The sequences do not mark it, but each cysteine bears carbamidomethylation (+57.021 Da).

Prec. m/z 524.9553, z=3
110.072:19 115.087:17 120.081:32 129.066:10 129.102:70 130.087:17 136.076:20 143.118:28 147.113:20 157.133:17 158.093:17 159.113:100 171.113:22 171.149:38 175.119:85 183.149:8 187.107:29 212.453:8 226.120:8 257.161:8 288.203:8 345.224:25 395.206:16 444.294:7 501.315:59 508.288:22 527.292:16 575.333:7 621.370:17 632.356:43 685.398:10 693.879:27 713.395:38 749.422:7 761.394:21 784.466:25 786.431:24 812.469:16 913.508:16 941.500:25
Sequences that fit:
* SVIREQVEMGVAVR: confident, 99%
Precursor mass error: -0.8 ppm; Cleavages seen: 8 of 13; Order taken from the database: S1-V2, I3-Q6, A12-V13
What each peak is:
m/z 143.118: internal VA-CO
m/z 158.093: y1-NH3
m/z 159.113: a2
m/z 171.113: internal VA
m/z 175.119: y1
m/z 187.107: b2
m/z 257.161: y2-NH3
m/z 345.224: y3
m/z 444.294: y4
m/z 501.315: y5
m/z 527.292: internal IREQ
m/z 632.356: y6
m/z 685.398: a6
m/z 693.879: y12++
m/z 713.395: b6
m/z 761.394: y7
m/z 784.466: a7
m/z 812.469: b7
m/z 913.508: a8
m/z 941.500: b8

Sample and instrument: The sample material stems from Hyphomicrobium sp. MC8b. The digest was prepared with trypsin. MS used: Q Exactive HF.